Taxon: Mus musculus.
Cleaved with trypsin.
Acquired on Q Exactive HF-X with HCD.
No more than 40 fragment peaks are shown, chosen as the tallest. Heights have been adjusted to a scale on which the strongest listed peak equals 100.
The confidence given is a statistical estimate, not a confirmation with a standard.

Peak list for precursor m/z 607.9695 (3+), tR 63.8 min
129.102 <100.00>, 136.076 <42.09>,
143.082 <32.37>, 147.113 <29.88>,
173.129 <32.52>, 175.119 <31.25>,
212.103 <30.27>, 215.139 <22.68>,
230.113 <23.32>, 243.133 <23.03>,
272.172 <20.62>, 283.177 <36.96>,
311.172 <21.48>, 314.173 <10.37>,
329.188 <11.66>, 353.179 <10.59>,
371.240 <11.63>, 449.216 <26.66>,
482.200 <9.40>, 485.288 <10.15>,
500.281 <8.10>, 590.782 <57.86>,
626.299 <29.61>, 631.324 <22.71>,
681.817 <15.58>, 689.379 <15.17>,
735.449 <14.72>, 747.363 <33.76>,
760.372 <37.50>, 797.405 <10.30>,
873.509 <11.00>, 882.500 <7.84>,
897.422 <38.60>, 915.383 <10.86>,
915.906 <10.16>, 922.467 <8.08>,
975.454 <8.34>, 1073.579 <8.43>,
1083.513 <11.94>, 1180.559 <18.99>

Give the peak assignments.
590.782 = y9++, 897.422 = y7, 760.372 = y6, 747.363 = y12++, 175.119 = y1, 212.103 = b3-H2O, 626.299 = y10++, 449.216 = y7++, 230.113 = b3, 243.133 = internal LE, 631.324 = y5, 215.139 = internal LE-CO, 311.172 = b4-H2O, 272.172 = y2, 1180.559 = y9, 681.817 = y11-H2O++, 1083.513 = y8, 371.240 = y3, 314.173 = internal LEA, 500.281 = y4

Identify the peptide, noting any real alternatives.
AGTVLEAPWHEMEVPR
Match probability: 0.99
Runners-up: none close

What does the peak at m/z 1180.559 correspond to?
m/z 1180.559 represents y9, namely the last 9 residues (PWHEMEVPR), charge 1+.